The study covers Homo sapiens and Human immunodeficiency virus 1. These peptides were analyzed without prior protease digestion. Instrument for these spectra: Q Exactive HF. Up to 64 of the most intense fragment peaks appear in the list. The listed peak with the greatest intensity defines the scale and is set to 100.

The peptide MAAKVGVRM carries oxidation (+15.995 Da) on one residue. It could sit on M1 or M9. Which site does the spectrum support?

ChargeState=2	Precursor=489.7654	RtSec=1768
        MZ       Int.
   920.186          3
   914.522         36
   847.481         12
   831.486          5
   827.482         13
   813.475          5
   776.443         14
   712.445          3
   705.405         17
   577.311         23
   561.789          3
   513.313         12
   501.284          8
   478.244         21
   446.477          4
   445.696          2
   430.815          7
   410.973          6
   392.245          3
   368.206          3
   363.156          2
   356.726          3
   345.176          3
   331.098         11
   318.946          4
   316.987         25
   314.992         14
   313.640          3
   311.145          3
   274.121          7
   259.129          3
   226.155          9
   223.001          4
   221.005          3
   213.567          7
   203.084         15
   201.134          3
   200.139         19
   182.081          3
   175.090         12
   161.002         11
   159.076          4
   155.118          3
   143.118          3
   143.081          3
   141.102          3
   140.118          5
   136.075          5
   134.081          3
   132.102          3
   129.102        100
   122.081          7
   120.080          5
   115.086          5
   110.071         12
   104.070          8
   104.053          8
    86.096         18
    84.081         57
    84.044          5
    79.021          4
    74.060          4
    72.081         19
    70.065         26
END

The assignment to M9 agrees with y4 at 478.244, y5 at 577.311 and y6 at 705.405, while the assignment to M1 does not. It is on M9, making the peptide MAAKVGVRM[Oxidation].

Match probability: 99%
Fragment ions: 72.081 immonium V | 84.081 immonium K-NH3 | 104.053 immonium M | 175.090 a2 | 203.084 b2 | 274.121 b3 | 478.244 y4 | 501.284 b5 | 513.313 y5-CH4SO | 577.311 y5 | 705.405 y6 | 712.445 y7-CH4SO | 776.443 y7 | 813.475 b8 | 847.481 y8